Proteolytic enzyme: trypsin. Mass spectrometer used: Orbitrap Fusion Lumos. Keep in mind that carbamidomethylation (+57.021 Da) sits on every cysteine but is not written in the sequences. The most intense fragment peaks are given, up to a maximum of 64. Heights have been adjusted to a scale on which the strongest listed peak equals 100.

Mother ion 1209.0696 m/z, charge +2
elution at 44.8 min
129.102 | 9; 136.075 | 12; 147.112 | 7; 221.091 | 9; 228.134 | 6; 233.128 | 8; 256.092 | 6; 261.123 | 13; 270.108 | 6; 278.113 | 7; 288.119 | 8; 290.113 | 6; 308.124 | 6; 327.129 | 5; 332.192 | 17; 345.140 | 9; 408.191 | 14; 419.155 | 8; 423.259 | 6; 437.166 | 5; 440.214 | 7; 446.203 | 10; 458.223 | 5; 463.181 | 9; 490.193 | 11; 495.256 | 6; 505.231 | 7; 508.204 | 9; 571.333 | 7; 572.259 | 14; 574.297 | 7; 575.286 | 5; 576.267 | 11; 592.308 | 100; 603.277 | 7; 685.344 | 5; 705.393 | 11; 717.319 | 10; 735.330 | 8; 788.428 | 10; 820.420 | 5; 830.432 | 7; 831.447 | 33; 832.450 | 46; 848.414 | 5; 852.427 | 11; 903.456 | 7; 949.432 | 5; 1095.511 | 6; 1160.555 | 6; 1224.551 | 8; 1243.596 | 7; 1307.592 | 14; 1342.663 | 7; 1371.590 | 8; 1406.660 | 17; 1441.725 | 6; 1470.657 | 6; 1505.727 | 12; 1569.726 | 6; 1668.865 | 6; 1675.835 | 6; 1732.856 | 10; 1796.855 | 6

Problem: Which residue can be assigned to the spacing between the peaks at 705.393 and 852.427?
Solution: A gap of 147.034 fits methionine (M) with oxidation, residue mass 147.035.

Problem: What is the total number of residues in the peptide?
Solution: It contains 22 residues.

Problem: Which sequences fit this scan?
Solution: YGSEALGGIVVM[+15.9949]EQDM[+15.9949]LPYGQK (99%)

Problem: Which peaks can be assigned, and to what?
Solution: 592.31 y5, 1406.66 y12-CH4SO, 332.19 y3, 1307.59 y11-CH4SO, 261.12 int(PY), 136.08 Y immonium, 1505.73 y13-CH4SO, 852.43 y7, 705.39 y6, 490.19 b5-H2O, 788.43 y7-CH4SO, 1732.86 y16-CH4SO, 446.20 int(PYGQ), 717.32 b8-H2O, 129.10 y1-H2O, 508.20 b5, 345.14 int(GSEA), 221.09 b2, 1371.59 y11, 288.12 int(SEA), 233.13 int(PY-CO), 1224.55 y10, 735.33 b8, 419.16 b4-H2O, 903.46 y8-CH4SO, 147.11 y1, 603.28 b6-H2O, 1796.86 y16, 290.11 b3-H2O, 1569.73 y13, 1470.66 y12, 495.26 y4, 270.11 int(SEA-H2O), 228.13 int(LGG), 308.12 b3, 1160.56 y10-CH4SO, 1675.84 y15-CH4SO, 1095.51 y9, 437.17 b4, 848.41 b9, 820.42 a9, 575.29 y5-NH3

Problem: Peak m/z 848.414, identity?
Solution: m/z 848.414 corresponds to b9, i.e. the first 9 residues (YGSEALGGI), charge 1+.

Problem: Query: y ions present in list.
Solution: y1, y3, y4, y5, y6, y7, y9, y10, y11, y12, y13 and y16.